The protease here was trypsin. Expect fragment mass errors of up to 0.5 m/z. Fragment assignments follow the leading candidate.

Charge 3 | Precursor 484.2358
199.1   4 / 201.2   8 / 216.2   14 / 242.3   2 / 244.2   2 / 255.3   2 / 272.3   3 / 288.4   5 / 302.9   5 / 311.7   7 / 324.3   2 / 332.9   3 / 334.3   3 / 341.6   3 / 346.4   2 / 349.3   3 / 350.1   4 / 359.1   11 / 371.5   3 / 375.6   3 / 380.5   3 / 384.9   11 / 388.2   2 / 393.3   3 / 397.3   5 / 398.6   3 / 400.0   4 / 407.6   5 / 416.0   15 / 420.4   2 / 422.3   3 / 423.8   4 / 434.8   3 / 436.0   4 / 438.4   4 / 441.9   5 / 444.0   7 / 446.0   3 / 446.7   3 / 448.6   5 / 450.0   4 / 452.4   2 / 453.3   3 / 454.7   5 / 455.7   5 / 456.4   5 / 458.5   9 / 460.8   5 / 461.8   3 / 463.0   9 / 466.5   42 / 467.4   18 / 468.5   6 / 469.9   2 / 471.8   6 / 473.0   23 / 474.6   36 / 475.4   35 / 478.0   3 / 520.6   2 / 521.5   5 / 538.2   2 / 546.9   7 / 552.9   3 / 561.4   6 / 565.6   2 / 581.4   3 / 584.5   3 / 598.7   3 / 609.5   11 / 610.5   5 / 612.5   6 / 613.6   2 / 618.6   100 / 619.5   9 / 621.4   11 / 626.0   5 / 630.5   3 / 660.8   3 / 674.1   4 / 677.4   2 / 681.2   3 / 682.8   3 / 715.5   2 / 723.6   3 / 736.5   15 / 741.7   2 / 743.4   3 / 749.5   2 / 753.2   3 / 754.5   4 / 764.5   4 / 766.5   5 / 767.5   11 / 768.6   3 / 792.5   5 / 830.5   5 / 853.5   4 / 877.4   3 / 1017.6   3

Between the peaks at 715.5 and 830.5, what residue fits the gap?
Observed difference: 115.0. Matching residue: aspartate (D). Residue mass: 115.0.

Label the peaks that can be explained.
  288.4 y_2
  474.6 y_4
  621.4 y_5
  736.5 y_6
  618.6 y_10 2+
  216.2 b_2
  458.5 b_4
  715.5 b_6
  830.5 b_7
  416.0 b_7 2+
  609.5 y_10-H2O 2+

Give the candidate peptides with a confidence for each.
{"SQNKEQDFDAIR": "99%"}

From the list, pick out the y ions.
y2, y4, y5, y6 and y10.

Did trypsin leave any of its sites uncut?
The peptide has 1, after K4.

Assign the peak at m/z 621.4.
The peak at m/z 621.4 is assigned to y_5, which represents the last 5 residues (FDAIR), charge 1+.

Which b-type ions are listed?
b2, b4, b6 and b7.